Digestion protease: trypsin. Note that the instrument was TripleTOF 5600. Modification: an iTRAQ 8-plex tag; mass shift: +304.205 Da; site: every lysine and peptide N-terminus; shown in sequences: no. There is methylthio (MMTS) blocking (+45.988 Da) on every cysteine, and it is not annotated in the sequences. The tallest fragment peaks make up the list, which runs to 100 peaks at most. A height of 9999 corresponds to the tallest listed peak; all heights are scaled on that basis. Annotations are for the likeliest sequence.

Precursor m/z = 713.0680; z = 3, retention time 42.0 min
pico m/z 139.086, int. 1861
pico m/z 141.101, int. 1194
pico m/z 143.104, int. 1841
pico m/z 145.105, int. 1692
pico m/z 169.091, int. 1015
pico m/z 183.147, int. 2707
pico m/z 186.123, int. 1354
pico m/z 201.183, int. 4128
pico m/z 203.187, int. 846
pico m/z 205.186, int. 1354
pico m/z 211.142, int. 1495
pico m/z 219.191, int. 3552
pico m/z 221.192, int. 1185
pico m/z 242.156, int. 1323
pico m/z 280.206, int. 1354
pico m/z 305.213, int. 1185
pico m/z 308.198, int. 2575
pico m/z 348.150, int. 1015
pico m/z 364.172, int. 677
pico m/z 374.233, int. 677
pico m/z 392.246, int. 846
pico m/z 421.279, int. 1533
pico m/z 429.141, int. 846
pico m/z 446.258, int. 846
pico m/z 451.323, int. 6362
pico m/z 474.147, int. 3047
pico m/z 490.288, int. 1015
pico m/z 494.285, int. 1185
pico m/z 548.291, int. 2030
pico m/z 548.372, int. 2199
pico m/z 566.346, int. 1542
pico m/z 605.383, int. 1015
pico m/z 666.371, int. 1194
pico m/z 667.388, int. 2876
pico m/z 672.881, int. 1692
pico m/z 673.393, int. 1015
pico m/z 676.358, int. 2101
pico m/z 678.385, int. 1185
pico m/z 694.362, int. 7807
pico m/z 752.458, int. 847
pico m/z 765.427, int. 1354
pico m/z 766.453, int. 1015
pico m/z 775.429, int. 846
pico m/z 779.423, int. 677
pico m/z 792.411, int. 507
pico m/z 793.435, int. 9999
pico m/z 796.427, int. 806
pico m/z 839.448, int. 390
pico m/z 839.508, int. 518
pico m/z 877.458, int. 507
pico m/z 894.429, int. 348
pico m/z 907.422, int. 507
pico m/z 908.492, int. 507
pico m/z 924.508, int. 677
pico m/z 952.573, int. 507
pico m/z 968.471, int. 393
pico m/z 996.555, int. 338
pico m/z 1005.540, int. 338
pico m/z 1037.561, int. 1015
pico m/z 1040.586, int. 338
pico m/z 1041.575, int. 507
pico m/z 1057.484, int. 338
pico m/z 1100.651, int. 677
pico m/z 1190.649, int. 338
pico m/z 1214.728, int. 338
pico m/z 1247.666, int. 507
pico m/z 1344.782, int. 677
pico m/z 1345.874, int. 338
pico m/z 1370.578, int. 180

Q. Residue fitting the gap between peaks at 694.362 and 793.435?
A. Spacing 99.073 -> valine (V), residue mass 99.068.

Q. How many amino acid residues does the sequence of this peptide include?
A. Residues: 14.

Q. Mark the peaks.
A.
* 451.323 = y(1) +K
* 566.346 = y(2) +D
* 667.388 = y(3) +T
* 796.427 = y(4) +E
* 924.508 = y(5) +Q
* 1037.561 = y(6) +L
* 1344.782 = y(9) +PPI
* 672.881 = y(9)++
* 392.246 = b(1) +S
* 694.362 = b(4) +SSQ
* 793.435 = b(5) +V
* 779.423 = y(4)-NH3
* 548.291 = b(3)-H2O
* 676.358 = b(4)-H2O
* 775.429 = b(5)-H2O
* 666.371 = a(4)
* 183.147 = internal PI-CO
* 211.142 = internal PI
* 308.198 = internal PPI
* 421.279 = internal PPIL
* 678.385 = internal PPILQE
* 305.213 = tag ion

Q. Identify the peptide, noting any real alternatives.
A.
- SSSQVPPILQETDK | very strong

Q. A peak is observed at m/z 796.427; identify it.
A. m/z 796.427 represents y(4), namely the last 4 residues (ETDK), charge 1+.

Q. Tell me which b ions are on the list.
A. b1, b4 and b5.